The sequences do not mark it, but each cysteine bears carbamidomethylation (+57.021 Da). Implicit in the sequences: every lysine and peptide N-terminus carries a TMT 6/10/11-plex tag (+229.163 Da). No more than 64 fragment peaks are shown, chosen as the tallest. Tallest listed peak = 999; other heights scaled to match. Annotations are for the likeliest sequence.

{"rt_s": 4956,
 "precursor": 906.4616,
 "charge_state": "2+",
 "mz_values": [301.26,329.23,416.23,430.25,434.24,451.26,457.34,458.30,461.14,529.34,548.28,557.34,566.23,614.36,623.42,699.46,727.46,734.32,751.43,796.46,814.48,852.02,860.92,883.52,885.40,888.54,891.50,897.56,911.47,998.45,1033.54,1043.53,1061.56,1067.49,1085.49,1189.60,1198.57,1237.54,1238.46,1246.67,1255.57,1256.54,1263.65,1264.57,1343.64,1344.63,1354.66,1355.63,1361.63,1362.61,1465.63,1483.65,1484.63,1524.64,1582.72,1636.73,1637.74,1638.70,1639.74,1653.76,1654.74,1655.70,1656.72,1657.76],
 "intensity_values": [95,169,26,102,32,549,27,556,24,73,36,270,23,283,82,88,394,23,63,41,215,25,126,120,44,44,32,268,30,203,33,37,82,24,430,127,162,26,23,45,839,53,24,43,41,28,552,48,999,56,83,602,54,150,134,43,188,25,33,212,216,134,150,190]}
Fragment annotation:
451.26 → y3+
566.23 → y4+
623.42 → y5+
751.43 → y6+
911.47 → y7+
998.45 → y8+
1085.49 → y9+
1198.57 → y10+
1255.57 → y11+
1354.66 → y12+
1483.65 → y13+
329.23 → b1+
458.30 → b2+
557.34 → b3+
614.36 → b4+
727.46 → b5+
814.48 → b6+
1061.56 → b8+
1189.60 → b9+
1246.67 → b10+
1361.63 → b11+
1524.64 → b12+
1637.74 → b13+
434.24 → y3-NH3+
548.28 → y4-H2O+
734.32 → y6-NH3+
1067.49 → y9-H2O+
1237.54 → y11-H2O+
1465.63 → y13-H2O+
796.46 → b6-H2O+
883.52 → b7-H2O+
1043.53 → b8-H2O+
1343.64 → b11-H2O+
301.26 → a1+
430.25 → a2+
529.34 → a3+
699.46 → a5+
1033.54 → a8+
897.56 → parent-H2O++
1256.54 → y11+ isotope
1355.63 → y12+ isotope
1362.61 → b11+ isotope
1484.63 → y13+ isotope
1638.70 → b13+ isotope
Sequence: VEVGLSSCQGDYIR
Assignment confidence: high, 99%
Close rivals: none found
PTMs: only the fixed ones; Chemical formula: C74[13C]4H127N20[15N]O26S; Theoretical neutral mass: 1810.9086 Da; Bond coverage: 13 of 13; Taxon: Homo sapiens; Precursor neutral mass: 1810.909 Da

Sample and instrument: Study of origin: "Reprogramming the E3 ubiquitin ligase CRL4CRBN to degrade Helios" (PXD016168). Organism(s): Homo sapiens. Experimental condition: run type: fraction series; strain: Jurkat; material: cells; health: T-cell acute lymphoblastic leukemia cell line; time: 4 hours; tmt channels: vehicle (DMSO) x3, ALV1 1 µM, ALV2 1 µM; fraction: 2. The protease here was trypsin. Note that the data were acquired on Orbitrap Fusion Lumos with CID fragmentation. MS2 resolution: low (0.5 m/z tolerance).